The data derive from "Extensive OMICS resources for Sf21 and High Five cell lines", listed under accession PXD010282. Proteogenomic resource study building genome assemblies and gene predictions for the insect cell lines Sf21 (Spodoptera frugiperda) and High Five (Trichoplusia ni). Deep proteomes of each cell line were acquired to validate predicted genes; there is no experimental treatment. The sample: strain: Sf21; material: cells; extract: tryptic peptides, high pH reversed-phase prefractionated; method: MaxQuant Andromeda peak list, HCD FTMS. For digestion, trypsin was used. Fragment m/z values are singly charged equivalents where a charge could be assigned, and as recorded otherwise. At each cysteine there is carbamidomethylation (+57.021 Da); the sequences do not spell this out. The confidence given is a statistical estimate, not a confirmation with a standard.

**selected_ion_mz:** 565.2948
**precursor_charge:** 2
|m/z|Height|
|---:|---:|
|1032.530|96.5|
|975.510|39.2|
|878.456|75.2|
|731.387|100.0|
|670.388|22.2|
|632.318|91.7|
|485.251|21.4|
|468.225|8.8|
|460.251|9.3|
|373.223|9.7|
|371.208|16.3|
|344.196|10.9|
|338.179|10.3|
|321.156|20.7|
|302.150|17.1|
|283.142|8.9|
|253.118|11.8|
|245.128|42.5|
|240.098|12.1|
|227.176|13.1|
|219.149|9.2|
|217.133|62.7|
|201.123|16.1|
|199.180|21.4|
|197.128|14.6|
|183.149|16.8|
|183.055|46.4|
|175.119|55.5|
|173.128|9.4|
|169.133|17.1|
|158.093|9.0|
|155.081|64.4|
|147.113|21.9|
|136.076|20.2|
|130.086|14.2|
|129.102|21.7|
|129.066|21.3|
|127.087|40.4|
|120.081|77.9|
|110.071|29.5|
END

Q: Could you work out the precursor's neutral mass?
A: (m/z − 1.00728) × 2 = 1128.575 Da.

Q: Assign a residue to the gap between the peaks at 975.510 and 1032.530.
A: Taking the difference yields 57.020, in agreement with glycine (G), residue mass 57.021.

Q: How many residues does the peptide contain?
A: Residue count: 9.

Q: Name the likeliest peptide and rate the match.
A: PGPFVFFYR [secure, 99%]

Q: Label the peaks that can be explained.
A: [(120.081, "imm. F"), (127.087, "a2"), (136.076, "imm. Y"), (155.081, "b2"), (158.093, "y1-NH3"), (175.119, "y1"), (217.133, "int PF-CO"), (245.128, "int PF"), (302.150, "int GPF"), (321.156, "y2-NH3"), (338.179, "y2"), (344.196, "int PFV"), (468.225, "y3-NH3"), (485.251, "y3"), (632.318, "y4"), (731.387, "y5"), (878.456, "y6"), (975.510, "y7"), (1032.530, "y8")]

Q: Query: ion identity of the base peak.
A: For m/z 731.387, the assignment is y5: the last 5 residues (VFFYR), charge 1+.

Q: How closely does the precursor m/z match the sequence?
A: Against the calculated m/z of 565.2951, the error is -0.5 ppm.